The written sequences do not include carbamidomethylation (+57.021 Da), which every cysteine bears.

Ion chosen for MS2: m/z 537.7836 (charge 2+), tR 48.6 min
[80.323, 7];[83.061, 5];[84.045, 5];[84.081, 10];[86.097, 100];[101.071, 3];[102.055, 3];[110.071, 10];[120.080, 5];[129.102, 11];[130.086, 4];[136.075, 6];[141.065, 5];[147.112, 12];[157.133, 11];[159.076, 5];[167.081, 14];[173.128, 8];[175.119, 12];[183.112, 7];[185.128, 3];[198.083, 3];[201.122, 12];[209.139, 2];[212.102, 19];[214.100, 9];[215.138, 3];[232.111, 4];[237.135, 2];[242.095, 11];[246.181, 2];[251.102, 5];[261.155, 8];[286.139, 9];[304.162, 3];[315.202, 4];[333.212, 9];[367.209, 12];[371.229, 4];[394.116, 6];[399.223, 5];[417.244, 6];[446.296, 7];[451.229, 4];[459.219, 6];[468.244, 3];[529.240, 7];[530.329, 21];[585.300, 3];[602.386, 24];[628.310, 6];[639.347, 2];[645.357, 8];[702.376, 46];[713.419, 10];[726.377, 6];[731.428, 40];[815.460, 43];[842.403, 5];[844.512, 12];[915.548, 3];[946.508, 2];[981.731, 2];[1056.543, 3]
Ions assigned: y1 +R 175.12 | y2 +E 304.16 | y3 +I 417.24 | y4 +I 530.33 | y5 +D 645.36 | y6 +G 702.38 | y7 +I 815.46 | y8 +M 946.51 | b2-H2O 242.10 | a1 101.07 | a2 232.11 | int. IGD 286.14 | int. IGDI 399.22 | Imm-E-H2O 84.05 | Imm-L/I 86.10 | Imm-E 102.06
First choice: QMIGDIIER (almost certain)
PTMs: none
Calculated monoisotopic mass: 1073.5539 Da
Mass error: -1.2 ppm
Intensity explained: 44%
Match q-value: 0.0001
Neutral mass: 1073.553 Da
Stretches of unproven order: none
Apparently also in the isolation window: ASAIEGVLSVK [z=2] - y1 147.11 | b2 159.08 | y2 246.18 | y3 333.21 | y4 446.30 | y6 602.39 | y7 731.43 | y8 844.51 | y9 915.55

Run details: Taxonomy: Schistosoma mansoni. Recorded for this sample: material: esophageal fragment of adult worm; time: adult, 45 days after mouse infection. Digestion: trypsin. The measurements were made on Q Exactive HF.